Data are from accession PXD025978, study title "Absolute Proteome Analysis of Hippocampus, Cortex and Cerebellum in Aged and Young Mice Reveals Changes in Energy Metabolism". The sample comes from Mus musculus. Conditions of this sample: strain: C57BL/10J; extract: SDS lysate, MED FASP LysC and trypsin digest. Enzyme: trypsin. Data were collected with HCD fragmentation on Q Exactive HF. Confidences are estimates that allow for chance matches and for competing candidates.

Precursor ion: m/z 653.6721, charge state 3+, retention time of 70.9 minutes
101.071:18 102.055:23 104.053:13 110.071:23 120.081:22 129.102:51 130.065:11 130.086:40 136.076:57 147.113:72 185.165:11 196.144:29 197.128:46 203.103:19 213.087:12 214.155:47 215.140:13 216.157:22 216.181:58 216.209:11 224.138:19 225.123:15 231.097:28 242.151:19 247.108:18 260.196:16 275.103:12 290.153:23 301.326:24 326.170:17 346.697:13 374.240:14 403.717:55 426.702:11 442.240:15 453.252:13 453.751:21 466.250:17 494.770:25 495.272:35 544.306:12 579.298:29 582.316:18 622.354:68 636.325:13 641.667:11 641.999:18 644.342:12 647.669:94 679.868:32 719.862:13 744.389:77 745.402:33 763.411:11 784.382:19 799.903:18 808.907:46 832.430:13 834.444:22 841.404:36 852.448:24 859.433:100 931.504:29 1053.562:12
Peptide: QLTEEDGVRSVIEENIK
Reliability: very high
Molecular formula: C82H139N23O32
Calculated mass: 1957.9956 Da
Matched intensity: 60%
Bond coverage: 11 of 16
Interpreted peaks:
101.071 18 a1
102.055 23 E immonium
104.053 13 none
110.071 23 none
120.081 22 none
129.102 51 y1-18
130.065 11 none
130.086 40 y1-17
136.076 57 none
147.113 72 y1
185.165 11 none
196.144 29 none
197.128 46 internal LT-18
203.103 19 internal TE-28
213.087 12 internal TE-18
214.155 47 a2
215.140 13 internal LT
216.157 22 none
216.181 58 none
216.209 11 none
224.138 19 b2-18
225.123 15 b2-17
231.097 28 internal TE
242.151 19 b2
247.108 18 none
260.196 16 y2
275.103 12 none
290.153 23 none
301.326 24 none
326.170 17 b3-17
346.697 13 none
374.240 14 y3
403.717 55 none
426.702 11 none
442.240 15 none
453.252 13 none
453.751 21 none
466.250 17 y8^2+
494.770 25 none
495.272 35 none
544.306 12 y9^2+
579.298 29 none
582.316 18 none
622.354 68 y11^2+
636.325 13 none
641.667 11 none
641.999 18 none
644.342 12 none
647.669 94 precursor-18^3+
679.868 32 y12^2+
719.862 13 b13-18^2+
744.389 77 y13^2+
745.402 33 y6
763.411 11 none
784.382 19 b14-18^2+
799.903 18 y14-18^2+
808.907 46 y14^2+
832.430 13 none
834.444 22 none
841.404 36 b15-18^2+
852.448 24 none
859.433 100 y15^2+
931.504 29 y8
1053.562 12 none